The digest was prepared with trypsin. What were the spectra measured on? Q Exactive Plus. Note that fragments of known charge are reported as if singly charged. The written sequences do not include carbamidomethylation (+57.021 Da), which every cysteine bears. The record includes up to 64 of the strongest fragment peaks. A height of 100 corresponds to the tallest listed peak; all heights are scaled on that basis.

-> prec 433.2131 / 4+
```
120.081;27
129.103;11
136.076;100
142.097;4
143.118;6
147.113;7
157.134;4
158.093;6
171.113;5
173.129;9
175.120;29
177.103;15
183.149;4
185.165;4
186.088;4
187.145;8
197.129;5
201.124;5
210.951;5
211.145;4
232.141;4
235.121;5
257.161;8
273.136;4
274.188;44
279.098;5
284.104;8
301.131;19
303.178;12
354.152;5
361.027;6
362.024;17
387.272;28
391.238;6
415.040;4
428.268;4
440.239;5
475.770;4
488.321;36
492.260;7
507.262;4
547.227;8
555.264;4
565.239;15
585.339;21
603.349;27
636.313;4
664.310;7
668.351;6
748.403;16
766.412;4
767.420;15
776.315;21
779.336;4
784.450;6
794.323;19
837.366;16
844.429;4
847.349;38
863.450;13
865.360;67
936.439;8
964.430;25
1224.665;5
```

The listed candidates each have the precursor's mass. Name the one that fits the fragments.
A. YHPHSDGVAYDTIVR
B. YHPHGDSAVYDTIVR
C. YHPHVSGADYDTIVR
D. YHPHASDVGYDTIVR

B; YHPHGDSAVYDTIVR. The b and y ions that match come to 9 for A, 11 for B, 8 for C and 8 for D.

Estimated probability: 99%
Peak assignments: 136.076 -> Y immonium | 143.118 -> int. AV-CO | 158.093 -> y1-NH3 | 171.113 -> int. AV | 175.120 -> y1 | 235.121 -> int. HP | 257.161 -> y2-NH3 | 273.136 -> a2 | 274.188 -> y2 | 279.098 -> int. YD | 301.131 -> b2 | 354.152 -> b6++ | 387.272 -> y3 | 488.321 -> y4 | 565.239 -> int. PHGDSA | 585.339 -> y5-H2O | 603.349 -> y5 | 748.403 -> y6-H2O | 766.412 -> y6 | 776.315 -> b7-H2O | 794.323 -> b7 | 837.366 -> a8 | 847.349 -> b8-H2O | 865.360 -> b8 | 936.439 -> a9 | 964.430 -> b9